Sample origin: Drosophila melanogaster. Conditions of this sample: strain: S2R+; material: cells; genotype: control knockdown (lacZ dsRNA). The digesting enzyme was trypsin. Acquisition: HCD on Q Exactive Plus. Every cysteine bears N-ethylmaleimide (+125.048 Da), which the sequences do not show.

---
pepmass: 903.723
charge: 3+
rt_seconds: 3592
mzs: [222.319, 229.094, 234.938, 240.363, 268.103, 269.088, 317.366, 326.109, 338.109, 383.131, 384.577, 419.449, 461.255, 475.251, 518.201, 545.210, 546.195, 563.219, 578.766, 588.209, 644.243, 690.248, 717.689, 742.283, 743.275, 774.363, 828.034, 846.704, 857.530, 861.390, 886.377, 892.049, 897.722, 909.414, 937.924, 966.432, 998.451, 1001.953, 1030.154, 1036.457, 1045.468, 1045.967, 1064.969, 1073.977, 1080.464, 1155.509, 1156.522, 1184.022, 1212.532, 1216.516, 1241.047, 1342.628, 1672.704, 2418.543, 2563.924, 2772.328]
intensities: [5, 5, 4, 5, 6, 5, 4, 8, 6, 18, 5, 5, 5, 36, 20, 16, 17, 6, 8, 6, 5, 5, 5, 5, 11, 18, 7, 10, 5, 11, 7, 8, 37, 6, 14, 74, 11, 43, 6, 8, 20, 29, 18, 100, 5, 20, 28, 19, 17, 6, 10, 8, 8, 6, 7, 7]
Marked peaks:
ion	m/z
y24++	1073.977
y21++	966.432
y22++	1001.953
precursor-H2O+++	897.722
y5	475.251
y23++ 13C	1045.967
y12	1156.522
y23++	1045.468
y25++	1155.509
y26++	1184.022
b6-NH3	383.131
y8	774.363
y24-H2O++	1064.969
b7-NH3	546.195
y27++	1212.532
b7-H2O	545.210
y20++	937.924
y10	998.451
y9	861.390
y28++	1241.047
y29+++	846.704
y23-H2O++	1036.457
b5-NH3	326.109
y12++	578.766
y14	1342.628
b4-H2O	268.103
b7	563.219
y19++	909.414
b4-NH3	269.088
b3	229.094
b9-NH3	690.248
Sequence: GNGGGGYGSAGGSESTASVSAHSPSDGPSSK
Posterior probability: 98%
Alternatives: none close
Modified residues: none; Matched intensity: 80%; Cleavages seen: 17 of 30; Organism: Drosophila melanogaster; Measured neutral mass: 2708.147 Da; Order not fixed by the main ion series: G1-N2, S13-A17, S18-V19, S20-A21, P24-D26, G27-K31